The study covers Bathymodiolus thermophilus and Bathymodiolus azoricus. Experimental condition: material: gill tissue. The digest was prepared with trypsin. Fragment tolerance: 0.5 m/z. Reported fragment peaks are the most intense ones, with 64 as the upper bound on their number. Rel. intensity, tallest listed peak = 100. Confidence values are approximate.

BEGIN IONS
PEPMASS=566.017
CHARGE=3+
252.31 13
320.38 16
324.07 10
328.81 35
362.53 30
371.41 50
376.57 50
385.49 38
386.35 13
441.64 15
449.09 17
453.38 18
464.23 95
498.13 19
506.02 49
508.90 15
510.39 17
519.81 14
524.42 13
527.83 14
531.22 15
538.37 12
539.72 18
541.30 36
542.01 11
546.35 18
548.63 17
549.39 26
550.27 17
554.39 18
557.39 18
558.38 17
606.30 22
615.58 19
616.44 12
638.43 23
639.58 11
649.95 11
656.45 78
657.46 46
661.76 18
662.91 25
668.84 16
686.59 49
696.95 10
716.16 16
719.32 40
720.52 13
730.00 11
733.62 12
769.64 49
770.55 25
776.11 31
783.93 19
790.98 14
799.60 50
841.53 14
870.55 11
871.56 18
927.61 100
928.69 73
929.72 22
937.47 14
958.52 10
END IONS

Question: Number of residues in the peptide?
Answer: Residues: 16.

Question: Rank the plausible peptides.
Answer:
1. KGAALNTIQIAEILIK 99%

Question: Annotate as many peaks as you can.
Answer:
* 328.81 = b7++
* 385.49 = b8++
* 464.23 = y8++
* 506.02 = b10++
* 538.37 = b6-NH3
* 541.30 = b11++
* 606.30 = b12++
* 615.58 = y5
* 638.43 = b7-H2O
* 639.58 = b7-H2O isotope
* 656.45 = b7
* 686.59 = y6
* 719.32 = b14++
* 769.64 = b8
* 770.55 = b8 isotope
* 799.60 = y7
* 927.61 = y8
* 928.69 = y8 isotope

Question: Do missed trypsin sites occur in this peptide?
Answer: The missed-cleavage count is 1, with no cut after K1.

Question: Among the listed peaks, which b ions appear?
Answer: b7, b8, b10, b11, b12 and b14.

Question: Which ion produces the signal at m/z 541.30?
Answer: The peak at m/z 541.30 is the ion b11++, which here means the first 11 residues (KGAALNTIQIA), charge 2+.

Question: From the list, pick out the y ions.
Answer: y5, y6, y7 and y8.